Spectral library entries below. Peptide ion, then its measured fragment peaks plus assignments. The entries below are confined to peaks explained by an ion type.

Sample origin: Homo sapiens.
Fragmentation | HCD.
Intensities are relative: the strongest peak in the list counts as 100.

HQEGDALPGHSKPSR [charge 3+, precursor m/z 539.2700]
<pre>
{110.072, 100} (immonium H)
{865.465, 74} (y8)
{433.237, 59} (y8^2+)
{574.327, 51} (y5)
{723.343, 41} (a7)
{638.255, 39} (b6)
{751.342, 28} (b7)
{356.198, 27} (y6^2+)
{266.125, 25} (b2)
{175.119, 21} (y1)
{487.302, 11} (y4)
{359.202, 10} (y3)
{768.408, 10} (y7)
{676.347, 9} (y13^2+ M+1)
{731.356, 9} (y14-NH3^2+)
{675.848, 8} (y13^2+)
{567.221, 8} (b5)
{347.195, 7} (y6-H2O^2+)
{249.097, 6} (b2-NH3)
</pre>
ID confidence: almost certain

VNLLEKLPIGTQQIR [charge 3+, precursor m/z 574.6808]
<pre>
{912.524, 100} (y8)
{702.387, 58} (y6)
{214.118, 45} (b2)
{1025.607, 16} (y9)
{484.313, 15} (LLEK internal)
{175.119, 15} (y1)
{371.228, 14} (LEK internal)
{197.091, 12} (b2-NH3)
{327.202, 12} (b3)
{456.766, 12} (y8^2+)
{815.474, 11} (y7)
{544.320, 11} (y4)
{810.507, 9} (b7)
{793.479, 9} (b7-NH3)
{894.517, 8} (y8-H2O)
{645.373, 8} (y5)
{186.123, 6} (a2)
{416.260, 6} (y3)
{577.355, 5} (y10^2+)
</pre>
ID confidence: almost certain

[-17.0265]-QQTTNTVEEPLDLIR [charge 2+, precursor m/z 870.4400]
<pre>
{726.452, 100} (y6)
{984.540, 92} (y8)
{639.275, 72} (b6-H2O)
{855.504, 48} (y7)
{175.119, 36} (y1)
{657.285, 35} (b6)
{738.343, 29} (b7-H2O)
{1083.609, 26} (y9)
{424.185, 25} (b4-H2O)
{516.316, 21} (y4)
{401.288, 20} (y3)
{1184.653, 17} (y10)
{288.203, 16} (y2)
{341.147, 9} (b3)
{442.197, 7} (b4)
{216.099, 6} (TN internal)
{240.098, 6} (b2)
{966.534, 6} (y8-H2O)
{317.146, 6} (TTN internal)
{538.230, 4} (b5-H2O)
{212.105, 3} (a2)
</pre>
ID confidence: highly likely